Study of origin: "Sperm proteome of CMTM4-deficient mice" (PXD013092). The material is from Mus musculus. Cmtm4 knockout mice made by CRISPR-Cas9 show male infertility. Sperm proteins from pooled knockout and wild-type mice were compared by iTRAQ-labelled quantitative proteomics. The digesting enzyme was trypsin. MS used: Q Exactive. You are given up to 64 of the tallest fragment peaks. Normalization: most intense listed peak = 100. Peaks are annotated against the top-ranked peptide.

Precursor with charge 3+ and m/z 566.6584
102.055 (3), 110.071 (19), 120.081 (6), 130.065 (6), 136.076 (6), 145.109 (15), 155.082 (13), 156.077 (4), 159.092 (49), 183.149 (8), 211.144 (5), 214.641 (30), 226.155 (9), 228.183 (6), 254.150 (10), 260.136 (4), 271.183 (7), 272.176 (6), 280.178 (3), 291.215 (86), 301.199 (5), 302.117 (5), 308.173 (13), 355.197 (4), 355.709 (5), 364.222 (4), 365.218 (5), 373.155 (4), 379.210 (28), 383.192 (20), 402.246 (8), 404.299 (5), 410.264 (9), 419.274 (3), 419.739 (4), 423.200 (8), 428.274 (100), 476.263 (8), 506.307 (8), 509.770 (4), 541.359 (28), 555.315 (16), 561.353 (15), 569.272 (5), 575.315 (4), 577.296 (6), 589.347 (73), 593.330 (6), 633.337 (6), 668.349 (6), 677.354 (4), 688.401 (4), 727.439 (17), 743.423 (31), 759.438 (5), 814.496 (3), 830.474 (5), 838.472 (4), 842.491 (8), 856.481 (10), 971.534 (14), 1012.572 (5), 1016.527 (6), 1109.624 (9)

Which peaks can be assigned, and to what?
| m/z | ion |
|---|---|
| 291.215 | y1 +K[iTRAQ4plex] |
| 428.274 | y2 +H |
| 214.641 | y2²⁺ |
| 541.359 | y3 +I |
| 271.183 | y3²⁺ |
| 727.439 | y4 +W |
| 364.222 | y4²⁺ |
| 856.481 | y5 +E |
| 1012.572 | y7 +GV |
| 1109.624 | y8 +P |
| 555.315 | y8²⁺ |
| 308.173 | b1 +[iTRAQ4plex]-Y |
| 379.210 | b2 +A |
| 476.263 | b3 +P |
| 589.347 | b4 +L |
| 743.423 | b6 +PG |
| 842.491 | b7 +V |
| 971.534 | b8 +E |
| 410.264 | y2-H2O |
| 355.709 | y4-NH3²⁺ |
| 838.472 | y5-H2O |
| 419.739 | y5-H2O²⁺ |
| 280.178 | a1 |
| 561.353 | a4 |
| 814.496 | a7 |
| 155.082 | int PG |
| 183.149 | int PL-CO |
| 211.144 | int PL |
| 254.150 | int PGV |
| 365.218 | int PLPG |
| 383.192 | int PGVE |
| 569.272 | int PGVEW |
| 593.330 | int PLPGVE |
| 102.055 | E immonium |
| 110.071 | H immonium |
| 136.076 | Y immonium |
| 159.092 | W immonium |
| 145.109 | intact tag |

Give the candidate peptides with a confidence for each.
  [iTRAQ4plex]-YAPLPGVEWIHK[iTRAQ4plex] | 99%

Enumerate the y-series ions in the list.
y1, y2, y3, y4, y5, y7 and y8.

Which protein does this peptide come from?
Cylicin-1 (Cylc1, A0A1B0GR13), residues 629 to 640.

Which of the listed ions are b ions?
b1, b2, b3, b4, b6, b7 and b8.

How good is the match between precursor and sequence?
m/z (calc) = 566.6588; error = -0.6 ppm.